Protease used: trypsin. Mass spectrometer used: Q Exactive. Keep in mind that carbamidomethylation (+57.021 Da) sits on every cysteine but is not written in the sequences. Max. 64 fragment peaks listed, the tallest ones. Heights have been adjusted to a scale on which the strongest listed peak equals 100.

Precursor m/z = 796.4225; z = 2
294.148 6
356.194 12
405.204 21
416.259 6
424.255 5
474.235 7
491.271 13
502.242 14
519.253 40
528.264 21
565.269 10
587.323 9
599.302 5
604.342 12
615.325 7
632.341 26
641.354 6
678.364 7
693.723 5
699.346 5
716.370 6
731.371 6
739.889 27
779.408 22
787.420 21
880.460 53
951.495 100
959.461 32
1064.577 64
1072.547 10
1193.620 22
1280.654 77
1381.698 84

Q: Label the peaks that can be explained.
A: 528.264: b5; 565.269: y4; 599.302: int PTSEIA; 641.354: b6; 678.364: y5; 731.371: y13-NH3 2+; 739.889: y13 2+; 779.408: y6; 787.420: precursor-H2O 2+; 880.460: y7; 951.495: y8; 1064.577: y9; 1193.620: y10; 1280.654: y11; 1381.698: y12

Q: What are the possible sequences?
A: LPTSEIATTINEFR
ID confidence: 99%

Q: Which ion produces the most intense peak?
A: Ion y8 is the peak at m/z 951.495: the last 8 residues (ATTINEFR), charge 1+.

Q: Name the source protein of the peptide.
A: K(+) efflux antiporter 2, chloroplastic (KEA2, O65272), residues 1111 to 1124 (not unique: other genes encoding it, 2).